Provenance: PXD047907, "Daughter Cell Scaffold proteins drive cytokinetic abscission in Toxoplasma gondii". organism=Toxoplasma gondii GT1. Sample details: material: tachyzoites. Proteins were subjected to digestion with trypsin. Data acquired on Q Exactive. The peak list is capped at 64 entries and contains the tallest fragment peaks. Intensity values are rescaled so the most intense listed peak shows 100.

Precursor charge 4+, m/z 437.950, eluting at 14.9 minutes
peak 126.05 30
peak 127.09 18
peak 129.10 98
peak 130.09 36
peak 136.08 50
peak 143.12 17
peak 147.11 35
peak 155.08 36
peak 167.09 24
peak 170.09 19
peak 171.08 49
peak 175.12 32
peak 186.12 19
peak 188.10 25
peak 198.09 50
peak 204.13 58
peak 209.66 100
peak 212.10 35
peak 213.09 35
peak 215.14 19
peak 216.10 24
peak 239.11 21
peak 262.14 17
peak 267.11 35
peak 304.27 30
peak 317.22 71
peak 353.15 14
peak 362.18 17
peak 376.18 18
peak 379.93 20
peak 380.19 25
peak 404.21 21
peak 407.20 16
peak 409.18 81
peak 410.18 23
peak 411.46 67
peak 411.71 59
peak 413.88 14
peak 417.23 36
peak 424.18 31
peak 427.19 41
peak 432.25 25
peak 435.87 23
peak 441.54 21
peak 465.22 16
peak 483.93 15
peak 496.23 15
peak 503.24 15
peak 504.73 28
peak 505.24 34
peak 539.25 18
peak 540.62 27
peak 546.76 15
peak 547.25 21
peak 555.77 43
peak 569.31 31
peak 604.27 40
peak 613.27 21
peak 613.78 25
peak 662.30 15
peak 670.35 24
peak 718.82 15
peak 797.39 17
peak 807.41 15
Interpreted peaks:
  129.10 y1-H2O
  130.09 y1-NH3
  147.11 y1
  186.12 y2-H2O
  188.10 a2
  198.09 b2-H2O
  204.13 y2
  212.10 internal PGG
  216.10 b2
  317.22 y3
  353.15 b4-NH3
  404.21 y7²⁺
  409.18 y11³⁺
  424.18 internal PGGPD
  427.19 b5
  432.25 y4
  441.54 y12³⁺
  496.23 y9-H2O²⁺
  505.24 y9²⁺
  546.76 y10-H2O²⁺
  547.25 y10-NH3²⁺
  555.77 y10²⁺
  569.31 y5
  604.27 y11-H2O²⁺
  613.27 y11²⁺
  613.78 y11²⁺ iso1
  670.35 y6
  718.82 y14²⁺
  807.41 y7
Best match: QSPGGPDTSDHTHDLGK
Confidence: very strong
Matched intensity: 50%
Cleavages seen: 13 of 16
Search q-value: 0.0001
Source protein: RNA recognition motif-containing protein (TGGT1_215400, A0A125YMD0)
Species: Toxoplasma gondii
Residues whose order the peaks leave open: Q1-S2, S9-D10